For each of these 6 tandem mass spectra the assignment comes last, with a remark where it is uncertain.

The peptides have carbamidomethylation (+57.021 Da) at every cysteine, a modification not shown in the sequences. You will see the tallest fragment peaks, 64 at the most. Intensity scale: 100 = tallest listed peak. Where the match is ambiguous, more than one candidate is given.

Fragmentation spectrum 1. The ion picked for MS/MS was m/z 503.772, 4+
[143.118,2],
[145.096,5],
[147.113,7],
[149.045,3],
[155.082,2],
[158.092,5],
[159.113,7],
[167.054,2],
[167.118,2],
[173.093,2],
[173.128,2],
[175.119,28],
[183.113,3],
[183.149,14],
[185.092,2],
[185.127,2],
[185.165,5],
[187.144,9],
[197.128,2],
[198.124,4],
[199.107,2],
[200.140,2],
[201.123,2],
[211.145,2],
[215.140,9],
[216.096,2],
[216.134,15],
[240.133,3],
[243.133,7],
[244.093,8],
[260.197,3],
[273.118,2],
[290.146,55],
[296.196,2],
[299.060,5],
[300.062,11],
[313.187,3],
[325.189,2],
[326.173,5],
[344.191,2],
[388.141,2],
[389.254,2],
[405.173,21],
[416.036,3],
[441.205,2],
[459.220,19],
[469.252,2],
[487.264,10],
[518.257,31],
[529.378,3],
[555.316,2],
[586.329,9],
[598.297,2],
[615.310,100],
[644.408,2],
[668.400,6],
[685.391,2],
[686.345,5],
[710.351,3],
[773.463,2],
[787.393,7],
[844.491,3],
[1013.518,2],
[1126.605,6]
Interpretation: SKQDPSKIELVTAPLDDR - 99%
Monoisotopic mass: 2011.0586 Da
Peak labels:
[143.118,2] unassigned,
[145.096,5] int TA-CO,
[147.113,7] unassigned,
[149.045,3] unassigned,
[155.082,2] int TA-H2O,
[158.092,5] y1-NH3,
[159.113,7] unassigned,
[167.054,2] unassigned,
[167.118,2] unassigned,
[173.093,2] int TA,
[173.128,2] int VT-CO,
[175.119,28] y1,
[183.113,3] int VT-H2O,
[183.149,14] int PL-CO,
[185.092,2] int PS,
[185.127,2] unassigned,
[185.165,5] unassigned,
[187.144,9] unassigned,
[197.128,2] unassigned,
[198.124,4] b2-H2O,
[199.107,2] b2-NH3,
[200.140,2] unassigned,
[201.123,2] int VT,
[211.145,2] int PL,
[215.140,9] int IE-CO,
[216.096,2] int QD-CO,
[216.134,15] b2,
[240.133,3] unassigned,
[243.133,7] int IE,
[244.093,8] int QD,
[260.197,3] unassigned,
[273.118,2] y2-NH3,
[290.146,55] y2,
[296.196,2] unassigned,
[299.060,5] unassigned,
[300.062,11] unassigned,
[313.187,3] int PSK,
[325.189,2] unassigned,
[326.173,5] int PLD,
[344.191,2] b3,
[388.141,2] y3-NH3,
[389.254,2] unassigned,
[405.173,21] y3,
[416.036,3] unassigned,
[441.205,2] b4-H2O,
[459.220,19] b4,
[469.252,2] unassigned,
[487.264,10] unassigned,
[518.257,31] y4,
[529.378,3] unassigned,
[555.316,2] int PSKIE,
[586.329,9] unassigned,
[598.297,2] unassigned,
[615.310,100] y5,
[644.408,2] unassigned,
[668.400,6] int PSKIEL,
[685.391,2] y12(2+),
[686.345,5] y6,
[710.351,3] unassigned,
[773.463,2] unassigned,
[787.393,7] y7,
[844.491,3] unassigned,
[1013.518,2] b9,
[1126.605,6] b10

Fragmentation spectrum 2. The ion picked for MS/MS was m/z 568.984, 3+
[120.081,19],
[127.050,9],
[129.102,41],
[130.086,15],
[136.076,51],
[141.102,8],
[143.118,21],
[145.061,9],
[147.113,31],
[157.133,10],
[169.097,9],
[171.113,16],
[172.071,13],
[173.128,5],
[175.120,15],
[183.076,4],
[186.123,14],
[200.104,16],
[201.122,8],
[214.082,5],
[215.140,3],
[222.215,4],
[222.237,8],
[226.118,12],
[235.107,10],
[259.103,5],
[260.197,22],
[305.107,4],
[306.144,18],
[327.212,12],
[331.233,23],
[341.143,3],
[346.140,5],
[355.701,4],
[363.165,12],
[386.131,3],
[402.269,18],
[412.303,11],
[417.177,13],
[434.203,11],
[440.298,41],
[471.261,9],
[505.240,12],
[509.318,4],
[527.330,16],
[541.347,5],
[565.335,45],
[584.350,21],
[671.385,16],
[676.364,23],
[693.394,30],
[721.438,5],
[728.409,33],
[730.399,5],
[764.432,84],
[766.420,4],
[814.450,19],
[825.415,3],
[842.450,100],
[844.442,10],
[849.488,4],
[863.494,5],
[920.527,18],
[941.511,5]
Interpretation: RVAISGSGNVAQYAALK - 99%
Monoisotopic mass: 1703.9319 Da; Protein: Glutamate dehydrogenase (BJF96_g5908, A0A2J8CWT2); Protein's organism: Verticillium dahliae
Peak labels:
[120.081,19] b2-NH3(2+),
[127.050,9] int SG-H2O,
[129.102,41] y1-H2O,
[130.086,15] y1-NH3,
[136.076,51] Imm-Y,
[141.102,8] unassigned,
[143.118,21] int VA-CO,
[145.061,9] int SG,
[147.113,31] y1,
[157.133,10] unassigned,
[169.097,9] unassigned,
[171.113,16] int VA,
[172.071,13] int GN,
[173.128,5] int IS-CO,
[175.120,15] unassigned,
[183.076,4] unassigned,
[186.123,14] unassigned,
[200.104,16] int AQ,
[201.122,8] int IS,
[214.082,5] unassigned,
[215.140,3] unassigned,
[222.215,4] unassigned,
[222.237,8] unassigned,
[226.118,12] unassigned,
[235.107,10] int YA,
[259.103,5] int SGN,
[260.197,22] y2,
[305.107,4] unassigned,
[306.144,18] int YAA,
[327.212,12] b3,
[331.233,23] y3,
[341.143,3] unassigned,
[346.140,5] unassigned,
[355.701,4] b8-H2O(2+),
[363.165,12] int AQY,
[386.131,3] unassigned,
[402.269,18] y4,
[412.303,11] a4,
[417.177,13] unassigned,
[434.203,11] int AQYA,
[440.298,41] b4,
[471.261,9] b10(2+),
[505.240,12] unassigned,
[509.318,4] b5-H2O,
[527.330,16] b5,
[541.347,5] unassigned,
[565.335,45] y5,
[584.350,21] b6,
[671.385,16] b7,
[676.364,23] y6-NH3,
[693.394,30] y6,
[721.438,5] unassigned,
[728.409,33] b8,
[730.399,5] unassigned,
[764.432,84] y7,
[766.420,4] unassigned,
[814.450,19] a9,
[825.415,3] b9-NH3,
[842.450,100] b9,
[844.442,10] unassigned,
[849.488,4] unassigned,
[863.494,5] y8,
[920.527,18] unassigned,
[941.511,5] b10

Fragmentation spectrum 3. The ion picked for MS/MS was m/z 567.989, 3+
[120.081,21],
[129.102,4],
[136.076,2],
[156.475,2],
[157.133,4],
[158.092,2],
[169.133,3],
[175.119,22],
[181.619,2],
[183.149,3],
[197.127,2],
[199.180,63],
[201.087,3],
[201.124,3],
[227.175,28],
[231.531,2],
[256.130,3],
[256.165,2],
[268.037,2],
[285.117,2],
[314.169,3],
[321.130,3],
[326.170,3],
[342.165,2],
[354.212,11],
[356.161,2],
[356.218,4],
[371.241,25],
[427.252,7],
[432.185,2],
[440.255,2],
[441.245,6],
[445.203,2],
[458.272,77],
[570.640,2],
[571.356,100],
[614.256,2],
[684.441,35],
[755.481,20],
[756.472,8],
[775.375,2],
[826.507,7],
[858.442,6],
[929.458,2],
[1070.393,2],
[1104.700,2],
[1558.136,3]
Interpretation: LIEAFGSGTAAIISPVR - 99%
Monoisotopic mass: 1700.9461 Da; Protein: Branched-chain-amino-acid aminotransferase (BJF96_g2961, A0A2J8DJJ2); Protein's organism: Verticillium dahliae
Peak labels:
[120.081,21] Imm-F,
[129.102,4] unassigned,
[136.076,2] unassigned,
[156.475,2] unassigned,
[157.133,4] unassigned,
[158.092,2] y1-NH3,
[169.133,3] int PV-CO,
[175.119,22] y1,
[181.619,2] unassigned,
[183.149,3] unassigned,
[197.127,2] int PV,
[199.180,63] a2,
[201.087,3] int EA,
[201.124,3] int IS,
[227.175,28] b2,
[231.531,2] unassigned,
[256.130,3] unassigned,
[256.165,2] int AAI,
[268.037,2] unassigned,
[285.117,2] unassigned,
[314.169,3] int IEA,
[321.130,3] unassigned,
[326.170,3] unassigned,
[342.165,2] unassigned,
[354.212,11] y3-NH3,
[356.161,2] unassigned,
[356.218,4] b3,
[371.241,25] y3,
[427.252,7] b4,
[432.185,2] unassigned,
[440.255,2] unassigned,
[441.245,6] y4-NH3,
[445.203,2] unassigned,
[458.272,77] y4,
[570.640,2] unassigned,
[571.356,100] y5,
[614.256,2] unassigned,
[684.441,35] y6,
[755.481,20] y7,
[756.472,8] unassigned,
[775.375,2] unassigned,
[826.507,7] y8,
[858.442,6] b9-H2O,
[929.458,2] unassigned,
[1070.393,2] unassigned,
[1104.700,2] unassigned,
[1558.136,3] unassigned

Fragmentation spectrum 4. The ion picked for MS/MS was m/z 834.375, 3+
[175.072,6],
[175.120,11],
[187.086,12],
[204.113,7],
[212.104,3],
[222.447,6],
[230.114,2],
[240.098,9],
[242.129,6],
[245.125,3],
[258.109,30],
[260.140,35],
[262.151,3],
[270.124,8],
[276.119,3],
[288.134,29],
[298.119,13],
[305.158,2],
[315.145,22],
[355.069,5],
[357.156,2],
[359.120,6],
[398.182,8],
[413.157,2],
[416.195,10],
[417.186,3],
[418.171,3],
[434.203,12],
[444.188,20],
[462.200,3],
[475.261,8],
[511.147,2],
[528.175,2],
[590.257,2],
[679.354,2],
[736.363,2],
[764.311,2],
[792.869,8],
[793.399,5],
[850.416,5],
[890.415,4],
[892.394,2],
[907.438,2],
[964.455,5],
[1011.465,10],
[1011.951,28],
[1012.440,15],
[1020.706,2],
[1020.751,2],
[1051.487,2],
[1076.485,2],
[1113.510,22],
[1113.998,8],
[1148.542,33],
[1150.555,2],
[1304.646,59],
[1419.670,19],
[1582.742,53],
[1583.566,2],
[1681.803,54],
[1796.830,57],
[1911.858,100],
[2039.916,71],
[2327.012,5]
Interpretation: SSTWQDDVYDRPSGGGGGGFGGVSR - 99%
Monoisotopic mass: 2500.1003 Da; Protein: SH3 domain-containing protein (BJF96_g2778, A0A2J8DM04); Protein's organism: Verticillium dahliae
Peak labels:
[175.072,6] b2,
[175.120,11] y1,
[187.086,12] unassigned,
[204.113,7] unassigned,
[212.104,3] unassigned,
[222.447,6] unassigned,
[230.114,2] unassigned,
[240.098,9] unassigned,
[242.129,6] unassigned,
[245.125,3] y2-NH3,
[258.109,30] b3-H2O,
[260.140,35] int TW-CO,
[262.151,3] y2,
[270.124,8] int TW-H2O,
[276.119,3] b3,
[288.134,29] int TW,
[298.119,13] unassigned,
[305.158,2] unassigned,
[315.145,22] int WQ,
[355.069,5] unassigned,
[357.156,2] unassigned,
[359.120,6] int QDD,
[398.182,8] int TWQ-H2O,
[413.157,2] unassigned,
[416.195,10] int TWQ,
[417.186,3] unassigned,
[418.171,3] unassigned,
[434.203,12] a4,
[444.188,20] b4-H2O,
[462.200,3] b4,
[475.261,8] y5,
[511.147,2] unassigned,
[528.175,2] unassigned,
[590.257,2] b5,
[679.354,2] y7,
[736.363,2] unassigned,
[764.311,2] unassigned,
[792.869,8] unassigned,
[793.399,5] y9,
[850.416,5] y10,
[890.415,4] y11-NH3,
[892.394,2] unassigned,
[907.438,2] y11,
[964.455,5] y12,
[1011.465,10] y21-H2O(2+),
[1011.951,28] y21-NH3(2+),
[1012.440,15] unassigned,
[1020.706,2] unassigned,
[1020.751,2] unassigned,
[1051.487,2] y13,
[1076.485,2] unassigned,
[1113.510,22] y22(2+),
[1113.998,8] unassigned,
[1148.542,33] y14,
[1150.555,2] unassigned,
[1304.646,59] y15,
[1419.670,19] y16,
[1582.742,53] y17,
[1583.566,2] unassigned,
[1681.803,54] y18,
[1796.830,57] y19,
[1911.858,100] y20,
[2039.916,71] y21,
[2327.012,5] b24

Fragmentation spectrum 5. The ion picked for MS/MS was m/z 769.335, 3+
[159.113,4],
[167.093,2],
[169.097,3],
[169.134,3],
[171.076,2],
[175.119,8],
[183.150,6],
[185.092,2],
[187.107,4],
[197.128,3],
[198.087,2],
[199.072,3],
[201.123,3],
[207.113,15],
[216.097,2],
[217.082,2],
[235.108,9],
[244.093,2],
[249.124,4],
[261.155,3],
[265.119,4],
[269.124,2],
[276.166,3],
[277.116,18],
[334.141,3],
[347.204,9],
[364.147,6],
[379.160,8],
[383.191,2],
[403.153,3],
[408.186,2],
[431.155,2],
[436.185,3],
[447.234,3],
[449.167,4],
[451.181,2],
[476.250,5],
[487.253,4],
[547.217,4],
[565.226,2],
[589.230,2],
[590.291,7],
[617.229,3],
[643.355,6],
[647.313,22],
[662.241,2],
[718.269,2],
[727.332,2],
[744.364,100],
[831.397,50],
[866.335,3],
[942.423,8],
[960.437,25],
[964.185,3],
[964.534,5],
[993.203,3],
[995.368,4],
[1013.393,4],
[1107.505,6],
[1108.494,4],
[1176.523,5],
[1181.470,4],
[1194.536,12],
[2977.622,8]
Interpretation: GGYTGEDGFEVSFESPGNEATR - 90%; GGTYGEDGFEVSFESPGNEATR - 10%
These differ by one swap of neighbours.
Monoisotopic mass: 2304.9771 Da
Peak labels, taking the likeliest candidate:
[159.113,4] int VS-CO,
[167.093,2] unassigned,
[169.097,3] int VS-H2O,
[169.134,3] unassigned,
[171.076,2] unassigned,
[175.119,8] y1,
[183.150,6] unassigned,
[185.092,2] int SP,
[187.107,4] int VS,
[197.128,3] unassigned,
[198.087,2] unassigned,
[199.072,3] int ES-H2O,
[201.123,3] unassigned,
[207.113,15] int SF-CO,
[216.097,2] int NE-CO,
[217.082,2] int ES,
[235.108,9] int SF,
[244.093,2] int NE,
[249.124,4] unassigned,
[261.155,3] unassigned,
[265.119,4] int YT,
[269.124,2] int PGN,
[276.166,3] y2,
[277.116,18] unassigned,
[334.141,3] int GFE,
[347.204,9] y3,
[364.147,6] unassigned,
[379.160,8] b4,
[383.191,2] unassigned,
[403.153,3] unassigned,
[408.186,2] a5,
[431.155,2] unassigned,
[436.185,3] b5,
[447.234,3] unassigned,
[449.167,4] int EDGF,
[451.181,2] int YTGE,
[476.250,5] y4,
[487.253,4] unassigned,
[547.217,4] b6-H2O,
[565.226,2] b6,
[589.230,2] unassigned,
[590.291,7] y5,
[617.229,3] unassigned,
[643.355,6] unassigned,
[647.313,22] y6,
[662.241,2] b7-H2O,
[718.269,2] unassigned,
[727.332,2] y7-NH3,
[744.364,100] y7,
[831.397,50] y8,
[866.335,3] b9-H2O,
[942.423,8] y9-H2O,
[960.437,25] y9,
[964.185,3] unassigned,
[964.534,5] unassigned,
[993.203,3] unassigned,
[995.368,4] b10-H2O,
[1013.393,4] b10,
[1107.505,6] y10,
[1108.494,4] unassigned,
[1176.523,5] y11-H2O,
[1181.470,4] b12-H2O,
[1194.536,12] y11,
[2977.622,8] unassigned

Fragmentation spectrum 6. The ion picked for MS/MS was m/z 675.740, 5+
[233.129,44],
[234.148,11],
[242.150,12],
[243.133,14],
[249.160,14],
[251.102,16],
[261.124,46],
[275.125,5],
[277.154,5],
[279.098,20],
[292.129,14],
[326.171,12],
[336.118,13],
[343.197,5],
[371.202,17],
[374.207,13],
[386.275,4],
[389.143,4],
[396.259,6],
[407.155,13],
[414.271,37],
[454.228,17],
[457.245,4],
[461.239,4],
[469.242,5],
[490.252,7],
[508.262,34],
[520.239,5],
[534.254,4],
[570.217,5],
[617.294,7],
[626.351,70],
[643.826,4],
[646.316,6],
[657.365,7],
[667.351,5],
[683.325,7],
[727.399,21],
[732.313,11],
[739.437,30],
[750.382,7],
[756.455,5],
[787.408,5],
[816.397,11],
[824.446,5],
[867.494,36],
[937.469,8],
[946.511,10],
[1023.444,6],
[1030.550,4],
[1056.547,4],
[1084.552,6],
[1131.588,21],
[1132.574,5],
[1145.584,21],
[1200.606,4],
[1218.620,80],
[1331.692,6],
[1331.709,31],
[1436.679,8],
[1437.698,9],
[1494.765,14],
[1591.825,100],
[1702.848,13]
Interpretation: GKATLPDLQYDYGALEPYISGQIMELHHSK - 25%; another sequence or form - 75%
Peak labels:
[233.129,44] unassigned,
[234.148,11] y2,
[242.150,12] unassigned,
[243.133,14] unassigned,
[249.160,14] unassigned,
[251.102,16] unassigned,
[261.124,46] unassigned,
[275.125,5] unassigned,
[277.154,5] unassigned,
[279.098,20] unassigned,
[292.129,14] unassigned,
[326.171,12] unassigned,
[336.118,13] unassigned,
[343.197,5] unassigned,
[371.202,17] y3,
[374.207,13] unassigned,
[386.275,4] unassigned,
[389.143,4] unassigned,
[396.259,6] unassigned,
[407.155,13] unassigned,
[414.271,37] unassigned,
[454.228,17] unassigned,
[457.245,4] unassigned,
[461.239,4] unassigned,
[469.242,5] unassigned,
[490.252,7] y4-H2O,
[508.262,34] y4,
[520.239,5] unassigned,
[534.254,4] unassigned,
[570.217,5] unassigned,
[617.294,7] unassigned,
[626.351,70] unassigned,
[643.826,4] unassigned,
[646.316,6] unassigned,
[657.365,7] unassigned,
[667.351,5] unassigned,
[683.325,7] b12(2+),
[727.399,21] unassigned,
[732.313,11] unassigned,
[739.437,30] unassigned,
[750.382,7] y6,
[756.455,5] unassigned,
[787.408,5] unassigned,
[816.397,11] unassigned,
[824.446,5] unassigned,
[867.494,36] unassigned,
[937.469,8] unassigned,
[946.511,10] unassigned,
[1023.444,6] unassigned,
[1030.550,4] unassigned,
[1056.547,4] unassigned,
[1084.552,6] unassigned,
[1131.588,21] unassigned,
[1132.574,5] unassigned,
[1145.584,21] unassigned,
[1200.606,4] unassigned,
[1218.620,80] unassigned,
[1331.692,6] unassigned,
[1331.709,31] unassigned,
[1436.679,8] unassigned,
[1437.698,9] unassigned,
[1494.765,14] unassigned,
[1591.825,100] unassigned,
[1702.848,13] unassigned

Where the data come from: The sample was obtained from Verticillium dahliae JR2. The peptides result from digestion with trypsin. Tandem mass spectra were obtained on Q Exactive HF. Note that fragments of known charge are reported as if singly charged.